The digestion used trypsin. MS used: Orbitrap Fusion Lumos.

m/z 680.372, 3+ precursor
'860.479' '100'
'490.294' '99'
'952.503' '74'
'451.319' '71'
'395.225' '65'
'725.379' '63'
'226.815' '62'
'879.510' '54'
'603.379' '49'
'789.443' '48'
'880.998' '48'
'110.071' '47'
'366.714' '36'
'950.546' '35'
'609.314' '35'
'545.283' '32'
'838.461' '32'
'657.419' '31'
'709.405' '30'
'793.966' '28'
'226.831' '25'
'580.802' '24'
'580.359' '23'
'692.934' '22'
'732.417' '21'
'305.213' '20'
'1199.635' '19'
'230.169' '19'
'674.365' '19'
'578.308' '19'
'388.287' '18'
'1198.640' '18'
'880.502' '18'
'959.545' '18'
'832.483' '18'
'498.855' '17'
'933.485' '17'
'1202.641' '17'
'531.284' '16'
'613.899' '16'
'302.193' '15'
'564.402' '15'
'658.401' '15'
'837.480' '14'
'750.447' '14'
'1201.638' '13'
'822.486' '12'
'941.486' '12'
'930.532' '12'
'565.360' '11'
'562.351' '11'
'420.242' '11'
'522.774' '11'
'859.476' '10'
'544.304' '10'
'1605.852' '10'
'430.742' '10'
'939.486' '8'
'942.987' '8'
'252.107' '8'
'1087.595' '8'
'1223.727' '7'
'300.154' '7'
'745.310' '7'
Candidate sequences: {"[TMTpro]-DGTFINHAGLEQ[Deamidated]K[TMTpro]": 0.99}
Calculated mass: 2038.0981 Da
Explained intensity: 40%
Backbone bonds with an ion: 11 of 12
Fragment matches: {"immonium H": 110.071, "int(GLE)": 300.154, "whole tag": 305.213, "b1+": 420.242, "y1+": 451.319, "y7++": 544.304, "b7++": 545.283, "y2-H2O+": 562.351, "b3+": 578.308, "y2+": 580.359, "b8++": 580.802, "b9++": 609.314, "prec-H2O+++": 674.365, "y3+": 709.405, "b4+": 725.379, "y4+": 822.486, "b5+": 838.461, "y5+": 879.510, "y6+": 950.546, "b6+": 952.503, "y7+": 1087.595, "y8+": 1201.638, "y8+ M+1": 1202.641}